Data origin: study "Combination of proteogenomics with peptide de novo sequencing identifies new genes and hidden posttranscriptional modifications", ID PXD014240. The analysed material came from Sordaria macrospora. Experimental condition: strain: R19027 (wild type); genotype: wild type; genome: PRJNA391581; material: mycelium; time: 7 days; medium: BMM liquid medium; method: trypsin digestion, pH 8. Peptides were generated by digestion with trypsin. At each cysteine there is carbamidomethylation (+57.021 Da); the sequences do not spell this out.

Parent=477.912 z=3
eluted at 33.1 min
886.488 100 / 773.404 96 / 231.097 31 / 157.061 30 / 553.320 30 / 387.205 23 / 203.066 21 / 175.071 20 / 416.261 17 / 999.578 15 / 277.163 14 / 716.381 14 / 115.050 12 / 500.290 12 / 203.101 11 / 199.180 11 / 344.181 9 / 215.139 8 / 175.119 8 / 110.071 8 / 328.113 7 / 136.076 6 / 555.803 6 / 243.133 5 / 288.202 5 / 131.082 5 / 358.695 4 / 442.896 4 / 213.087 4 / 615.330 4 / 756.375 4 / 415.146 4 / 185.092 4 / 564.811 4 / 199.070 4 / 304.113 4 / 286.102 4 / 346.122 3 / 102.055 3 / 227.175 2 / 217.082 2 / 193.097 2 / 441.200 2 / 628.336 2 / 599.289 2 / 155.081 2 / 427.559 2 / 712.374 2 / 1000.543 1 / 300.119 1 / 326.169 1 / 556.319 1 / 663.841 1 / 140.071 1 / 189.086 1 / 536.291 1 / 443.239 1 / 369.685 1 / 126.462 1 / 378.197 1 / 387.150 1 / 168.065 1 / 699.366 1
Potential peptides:
1. SDTEIIGYHQLR (99%)
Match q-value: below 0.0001; Neutral mass: 1430.714 Da; Cleavage: one end was not made by the enzyme; Order not shown by the fragments: S1-D2
Annotated peaks: [(102.06, "Imm-E"), (110.07, "Imm-H"), (136.08, "Imm-Y"), (175.07, "a2"), (175.12, "y1"), (189.09, "internal DT-CO"), (199.07, "internal DT-H2O"), (199.18, "internal II-CO"), (203.07, "b2"), (203.10, "internal TE-CO"), (213.09, "internal TE-H2O"), (215.14, "internal EI-CO"), (217.08, "internal DT"), (227.18, "internal II"), (231.10, "internal TE"), (243.13, "internal EI"), (277.16, "y4^2"), (286.10, "b3-H2O"), (288.20, "y2"), (304.11, "b3"), (326.17, "internal TEI-H2O"), (328.11, "internal DTE-H2O"), (344.18, "internal TEI"), (346.12, "internal DTE"), (358.70, "y5^2"), (387.21, "y6^2"), (415.15, "b4-H2O"), (416.26, "y3"), (500.29, "y8^2"), (536.29, "y4-NH3"), (553.32, "y4"), (555.80, "y9-H2O^2"), (564.81, "y9^2"), (615.33, "y10^2"), (663.84, "y11-H2O^2"), (716.38, "y5"), (756.38, "y6-NH3"), (773.40, "y6"), (886.49, "y7"), (999.58, "y8")]